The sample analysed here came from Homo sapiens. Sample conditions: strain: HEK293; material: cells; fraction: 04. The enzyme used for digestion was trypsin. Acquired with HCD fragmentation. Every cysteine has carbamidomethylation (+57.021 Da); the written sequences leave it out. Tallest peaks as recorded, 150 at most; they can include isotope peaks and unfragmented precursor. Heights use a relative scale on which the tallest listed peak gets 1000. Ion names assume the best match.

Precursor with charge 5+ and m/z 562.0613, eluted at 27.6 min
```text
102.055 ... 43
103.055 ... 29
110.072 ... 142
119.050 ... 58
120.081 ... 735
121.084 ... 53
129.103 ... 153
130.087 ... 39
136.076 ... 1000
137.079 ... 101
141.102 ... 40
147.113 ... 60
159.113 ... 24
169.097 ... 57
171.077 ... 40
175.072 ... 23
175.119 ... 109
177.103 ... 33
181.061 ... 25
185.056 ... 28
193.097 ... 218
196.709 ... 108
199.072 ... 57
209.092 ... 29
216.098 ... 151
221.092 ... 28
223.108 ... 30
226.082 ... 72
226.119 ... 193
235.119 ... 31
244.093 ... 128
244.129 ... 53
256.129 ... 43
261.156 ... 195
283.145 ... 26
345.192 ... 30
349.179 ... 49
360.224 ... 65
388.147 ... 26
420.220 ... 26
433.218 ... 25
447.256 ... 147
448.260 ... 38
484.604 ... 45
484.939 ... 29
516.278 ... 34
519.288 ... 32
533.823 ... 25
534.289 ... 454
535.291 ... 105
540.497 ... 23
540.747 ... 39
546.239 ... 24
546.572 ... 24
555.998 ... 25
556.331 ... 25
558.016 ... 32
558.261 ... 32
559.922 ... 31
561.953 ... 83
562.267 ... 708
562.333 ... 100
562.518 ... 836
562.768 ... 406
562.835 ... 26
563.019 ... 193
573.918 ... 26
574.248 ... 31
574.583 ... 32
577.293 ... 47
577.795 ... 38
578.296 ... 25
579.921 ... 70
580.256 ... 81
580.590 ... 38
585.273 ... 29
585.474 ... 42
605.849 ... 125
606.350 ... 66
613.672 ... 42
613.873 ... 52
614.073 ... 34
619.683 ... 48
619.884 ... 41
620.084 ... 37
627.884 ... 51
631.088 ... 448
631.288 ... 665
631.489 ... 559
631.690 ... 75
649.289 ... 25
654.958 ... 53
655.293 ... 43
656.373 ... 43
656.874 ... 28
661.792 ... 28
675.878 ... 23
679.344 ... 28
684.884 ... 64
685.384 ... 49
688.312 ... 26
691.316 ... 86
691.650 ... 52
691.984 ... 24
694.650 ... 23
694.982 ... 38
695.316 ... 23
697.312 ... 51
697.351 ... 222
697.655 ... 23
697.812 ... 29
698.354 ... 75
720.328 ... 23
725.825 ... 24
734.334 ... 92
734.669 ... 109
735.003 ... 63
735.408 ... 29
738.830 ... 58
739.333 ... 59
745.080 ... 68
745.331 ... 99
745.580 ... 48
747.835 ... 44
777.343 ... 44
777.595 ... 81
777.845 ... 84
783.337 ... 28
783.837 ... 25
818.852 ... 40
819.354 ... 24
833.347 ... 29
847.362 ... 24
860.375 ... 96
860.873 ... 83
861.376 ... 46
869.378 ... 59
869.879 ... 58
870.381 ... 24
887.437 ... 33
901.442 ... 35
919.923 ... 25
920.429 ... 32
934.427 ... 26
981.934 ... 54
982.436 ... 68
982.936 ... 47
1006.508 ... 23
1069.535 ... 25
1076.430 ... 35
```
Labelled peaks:
147.11	y1
261.16	y2
360.22	y3
447.26	y4
534.29	y5
697.35	y6
349.18	y6++
901.44	y8
1069.54	y10
244.09	b2
388.15	b4
1076.43	b10
783.34	b15++
818.85	b16++
546.24	b16+++
869.38	b17++
579.92	b17+++
981.93	b20++
654.96	b20+++
129.10	y1-H2O
130.09	y1-NH3
244.13	y2-NH3
516.28	y5-H2O
679.34	y6-H2O
226.08	b2-H2O
860.38	b17-H2O++
216.10	a2
141.10	int. AP-CO
169.10	int. AP
175.07	int. SS
193.10	int. YG-CO
221.09	int. YG
226.12	int. PAG
235.12	int. HP
256.13	int. PSA
102.06	Imm-E
110.07	Imm-H
120.08	Imm-F
136.08	Imm-Y
121.08	Imm-F iso1
137.08	Imm-Y iso1
448.26	y4 iso1
535.29	y5 iso1
546.57	b16+++ iso1
580.26	b17+++ iso1
580.59	b17+++ iso2
655.29	b20+++ iso1
698.35	y6 iso1
783.84	b15++ iso1
819.35	b16++ iso1
860.87	b17-H2O++ iso1
861.38	b17-H2O++ iso2
869.88	b17++ iso1
870.38	b17++ iso2
982.44	b20++ iso1
982.94	b20++ iso2
Interpretation: NEGSYGGHHHPSAPHATPAGFYSSVNK
Assignment confidence: 99%
Other candidates: none found
Modified residues: none | Precursor error: +2.0 ppm | Matched intensity: 44% | Source protein: Homeobox protein Hox-C11 (HOXC11, O43248) | Location: 117-143 | Protein's organism: Homo sapiens | Measured neutral mass: 2805.270 Da